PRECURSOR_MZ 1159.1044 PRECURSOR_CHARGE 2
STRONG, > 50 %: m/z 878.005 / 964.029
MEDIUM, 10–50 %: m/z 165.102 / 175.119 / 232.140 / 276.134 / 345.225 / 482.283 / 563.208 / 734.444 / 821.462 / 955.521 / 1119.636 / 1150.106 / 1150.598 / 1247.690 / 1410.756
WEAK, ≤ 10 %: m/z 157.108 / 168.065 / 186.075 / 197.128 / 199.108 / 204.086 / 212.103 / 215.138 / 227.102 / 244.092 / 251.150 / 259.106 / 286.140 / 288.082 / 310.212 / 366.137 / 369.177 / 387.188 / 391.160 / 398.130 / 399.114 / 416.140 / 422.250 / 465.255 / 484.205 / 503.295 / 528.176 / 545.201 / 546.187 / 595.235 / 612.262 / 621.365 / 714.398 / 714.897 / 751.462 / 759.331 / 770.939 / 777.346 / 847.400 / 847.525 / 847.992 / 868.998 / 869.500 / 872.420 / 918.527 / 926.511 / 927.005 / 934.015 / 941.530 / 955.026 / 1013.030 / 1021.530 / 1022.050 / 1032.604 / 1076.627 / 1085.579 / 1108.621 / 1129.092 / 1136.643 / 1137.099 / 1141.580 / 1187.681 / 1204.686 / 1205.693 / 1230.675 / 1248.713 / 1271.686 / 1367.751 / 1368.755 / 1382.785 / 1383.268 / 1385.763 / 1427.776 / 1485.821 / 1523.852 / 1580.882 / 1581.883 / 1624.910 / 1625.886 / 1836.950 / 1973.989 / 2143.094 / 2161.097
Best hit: FQDGDLTLYQSNAILRHLGR, probability 0.99
PTMs: none; Chemical formula: C102H161N31O31; Precursor mass error: -1.4 ppm; Bonds covered: 12 of 19; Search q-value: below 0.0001; Source protein: Glutathione S-transferase (LOC100053249, F6VSN2); Position in protein: 66-85; Precursor neutral mass: 2316.194 Da
Annotated peaks: 964.029 -> y(17)++, 878.005 -> y(15)++, 1150.598 -> precursor-NH3++, 482.283 -> y(4), 175.119 -> y(1), 1410.756 -> y(12)-NH3, 1150.106 -> precursor-H2O++, 1247.690 -> y(11)-NH3, 1119.636 -> y(10)-NH3, 955.521 -> y(17)-NH3++, 276.134 -> b(2), 232.140 -> y(2), 563.208 -> b(5), 345.225 -> y(3), 821.462 -> y(14)++, 734.444 -> y(6)-NH3, 1523.852 -> y(13)-NH3, 714.897 -> y(12)++ iso1, 927.005 -> y(16)-NH3++, 416.140 -> int QDGD, 1032.604 -> y(9)-NH3, 288.082 -> int DGD, 391.160 -> b(3), 759.331 -> b(7)-H2O, 157.108 -> y(1)-H2O, 770.939 -> y(13)++, 215.138 -> int LT, 847.525 -> y(7)-NH3, 714.398 -> y(12)++, 2143.094 -> b(19), 259.106 -> b(2)-NH3, 955.026 -> y(17)-H2O++, 1427.776 -> y(12), 387.188 -> int GDLT, 244.092 -> int QD, 465.255 -> y(4)-NH3, 1013.030 -> y(18)-NH3++, 751.462 -> y(6), 1085.579 -> y(19)++, 545.201 -> b(5)-H2O, 251.150 -> int HL, 926.511 -> y(16)-H2O++, 197.128 -> int LT-H2O, 868.998 -> y(15)-H2O++, 286.140 -> int GDL, 546.187 -> b(5)-NH3, 777.346 -> b(7), 872.420 -> b(8)-H2O

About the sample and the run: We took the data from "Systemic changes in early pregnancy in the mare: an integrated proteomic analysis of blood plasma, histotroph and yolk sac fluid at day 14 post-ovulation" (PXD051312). Organism: Equus caballus. Protease for the digest: trypsin. The peptide ions were fragmented by HCD.